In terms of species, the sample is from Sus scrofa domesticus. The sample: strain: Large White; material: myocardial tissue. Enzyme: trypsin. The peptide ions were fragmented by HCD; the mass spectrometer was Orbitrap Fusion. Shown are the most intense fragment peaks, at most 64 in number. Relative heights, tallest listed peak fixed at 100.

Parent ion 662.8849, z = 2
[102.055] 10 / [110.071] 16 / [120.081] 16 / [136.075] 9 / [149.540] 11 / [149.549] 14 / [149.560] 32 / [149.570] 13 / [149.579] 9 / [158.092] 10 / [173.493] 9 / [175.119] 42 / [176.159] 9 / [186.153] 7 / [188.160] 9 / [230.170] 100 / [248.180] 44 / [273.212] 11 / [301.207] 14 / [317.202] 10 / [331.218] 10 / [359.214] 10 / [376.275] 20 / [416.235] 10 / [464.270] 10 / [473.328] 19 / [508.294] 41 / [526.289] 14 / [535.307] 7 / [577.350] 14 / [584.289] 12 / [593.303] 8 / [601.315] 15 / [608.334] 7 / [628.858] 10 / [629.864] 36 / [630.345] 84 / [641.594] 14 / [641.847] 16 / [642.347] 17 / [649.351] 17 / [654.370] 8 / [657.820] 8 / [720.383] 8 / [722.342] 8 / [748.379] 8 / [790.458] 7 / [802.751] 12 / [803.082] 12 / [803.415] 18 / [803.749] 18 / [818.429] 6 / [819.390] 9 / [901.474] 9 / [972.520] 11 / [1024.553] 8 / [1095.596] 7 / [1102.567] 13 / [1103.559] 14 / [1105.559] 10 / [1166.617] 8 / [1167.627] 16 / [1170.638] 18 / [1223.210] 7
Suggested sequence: [TMT6plex]-AYANVSNK[TMT6plex] (0.90)
Mods: a TMT 6/10/11-plex tag on the N-terminus and a TMT 6/10/11-plex tag on K8; Elemental formula: C53[13C]8H99N13[15N]2O17; Error: +0.0 ppm; Bond coverage: 6 of 7
Assignments: y1 (376.275) | y3 (577.350) | y5 (790.458) | y7 (1024.553) | b1 (301.207) | b2 (464.270) | b3 (535.307) | b4 (649.351) | b6-NH3 (818.429) | a1 (273.212) | precursor-NH3(2+) (654.370) | Imm-Y (136.075) | cleaved tag (230.170)